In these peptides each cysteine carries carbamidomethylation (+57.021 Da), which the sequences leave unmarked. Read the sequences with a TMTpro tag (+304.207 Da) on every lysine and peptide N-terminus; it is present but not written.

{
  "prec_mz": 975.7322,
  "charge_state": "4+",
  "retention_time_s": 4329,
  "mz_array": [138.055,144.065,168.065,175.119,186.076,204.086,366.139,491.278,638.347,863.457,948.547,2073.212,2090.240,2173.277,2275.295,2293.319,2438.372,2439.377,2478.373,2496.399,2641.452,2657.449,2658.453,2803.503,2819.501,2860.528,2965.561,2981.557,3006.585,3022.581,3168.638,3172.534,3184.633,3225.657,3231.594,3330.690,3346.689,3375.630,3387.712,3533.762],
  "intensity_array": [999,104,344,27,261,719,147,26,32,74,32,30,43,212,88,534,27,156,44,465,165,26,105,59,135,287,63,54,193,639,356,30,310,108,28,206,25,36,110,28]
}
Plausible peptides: no reliable match
Precursor neutral mass: 3898.900 Da

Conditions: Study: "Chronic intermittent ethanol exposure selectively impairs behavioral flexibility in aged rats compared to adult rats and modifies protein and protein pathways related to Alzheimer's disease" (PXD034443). Sample origin: Rattus norvegicus. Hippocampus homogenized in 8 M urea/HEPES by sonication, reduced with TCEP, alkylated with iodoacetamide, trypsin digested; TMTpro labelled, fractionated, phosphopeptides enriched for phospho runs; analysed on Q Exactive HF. Sample details: material: hippocampus; time: young adult (8 weeks old at start); tmt mix: ethanol gavage and water gavage rats; fraction: 17. Digestion enzyme: trypsin. Acquisition was done on Q Exactive HF.